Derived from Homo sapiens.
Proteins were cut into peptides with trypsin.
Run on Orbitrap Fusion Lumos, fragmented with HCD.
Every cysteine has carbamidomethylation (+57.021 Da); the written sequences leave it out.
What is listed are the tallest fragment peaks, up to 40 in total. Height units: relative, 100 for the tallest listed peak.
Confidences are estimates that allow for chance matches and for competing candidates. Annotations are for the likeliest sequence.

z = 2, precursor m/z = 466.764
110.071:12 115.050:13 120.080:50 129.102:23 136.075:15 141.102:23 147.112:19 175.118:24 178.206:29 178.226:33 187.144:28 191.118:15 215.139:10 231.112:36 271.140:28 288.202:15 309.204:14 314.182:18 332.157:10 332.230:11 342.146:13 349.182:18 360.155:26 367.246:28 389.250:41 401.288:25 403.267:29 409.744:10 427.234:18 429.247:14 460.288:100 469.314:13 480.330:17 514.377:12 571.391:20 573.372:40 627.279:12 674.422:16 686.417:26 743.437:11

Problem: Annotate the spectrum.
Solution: 120.080: immonium F; 129.102: y1-H2O+; 147.112: y1+; 231.112: a2+; 332.157: a3+; 342.146: b3-H2O+; 360.155: b3+; 389.250: y2+; 460.288: y3+; 573.372: y4+; 674.422: y5+

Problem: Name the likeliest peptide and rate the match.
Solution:
#1 [Gln->pyro-Glu]-QFTLAK[GG]K (confident)

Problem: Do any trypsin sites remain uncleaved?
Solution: No.

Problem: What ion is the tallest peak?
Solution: m/z 460.288 = y3+; the last 3 residues (AKK), charge 1+.

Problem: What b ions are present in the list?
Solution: b3.